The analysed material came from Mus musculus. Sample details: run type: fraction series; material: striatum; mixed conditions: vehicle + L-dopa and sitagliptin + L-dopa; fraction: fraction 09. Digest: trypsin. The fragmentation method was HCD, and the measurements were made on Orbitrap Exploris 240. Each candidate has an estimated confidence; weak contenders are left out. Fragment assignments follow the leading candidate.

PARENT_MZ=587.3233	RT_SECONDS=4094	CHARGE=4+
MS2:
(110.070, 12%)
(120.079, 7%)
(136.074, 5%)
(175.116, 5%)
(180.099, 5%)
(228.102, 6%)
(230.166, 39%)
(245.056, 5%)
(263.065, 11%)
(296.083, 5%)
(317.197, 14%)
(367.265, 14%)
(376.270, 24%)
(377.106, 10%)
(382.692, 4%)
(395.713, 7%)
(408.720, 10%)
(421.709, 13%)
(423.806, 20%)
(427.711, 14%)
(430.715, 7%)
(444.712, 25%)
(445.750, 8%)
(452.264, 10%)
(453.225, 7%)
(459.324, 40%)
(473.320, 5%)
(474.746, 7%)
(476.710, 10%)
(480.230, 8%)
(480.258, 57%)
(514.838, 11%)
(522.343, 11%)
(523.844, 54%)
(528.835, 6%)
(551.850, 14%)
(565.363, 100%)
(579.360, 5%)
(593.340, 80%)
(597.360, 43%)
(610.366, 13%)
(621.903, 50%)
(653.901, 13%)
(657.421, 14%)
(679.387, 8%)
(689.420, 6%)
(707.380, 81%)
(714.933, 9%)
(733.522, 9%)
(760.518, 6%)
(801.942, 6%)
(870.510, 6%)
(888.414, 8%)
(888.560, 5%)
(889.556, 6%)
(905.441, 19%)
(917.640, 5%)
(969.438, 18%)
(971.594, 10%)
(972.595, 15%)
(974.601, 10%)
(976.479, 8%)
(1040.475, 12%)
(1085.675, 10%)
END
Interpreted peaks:
376.270,y1
733.522,y2
367.265,y2++
423.806,y3++
917.640,y4
459.324,y4++
523.844,y5++
597.360,y6++
653.901,y7++
689.420,y8++
317.197,b1
480.258,b2
593.340,b3
707.380,b4
969.438,b6
1040.475,b7
514.838,y5-H2O++
565.363,y6-CH4SO++
621.903,y7-CH4SO++
657.421,y8-CH4SO++
905.441,b6-CH4SO
976.479,b7-CH4SO
452.264,a2
679.387,a4
263.065,int. M[Oxidation]D
377.106,int. NM[Oxidation]D
136.074,immonium Y
230.166,intact tag
Top hit: [TMT6plex]-SYLNM[Oxidation]DAIM[Oxidation]EAIK[TMT6plex]K[TMT6plex] (99%)
Modified residues: a TMT 6/10/11-plex tag on the N-terminus, oxidation on M5, oxidation on M9, a TMT 6/10/11-plex tag on K13 and a TMT 6/10/11-plex tag on K14 | Molecular formula: C95[13C]12H179N20[15N]3O30S2 | Monoisotopic mass: 2345.2943 Da | Backbone bonds with an ion: 12 of 13 | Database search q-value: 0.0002 | Order not fixed by the main ion series: M5-D6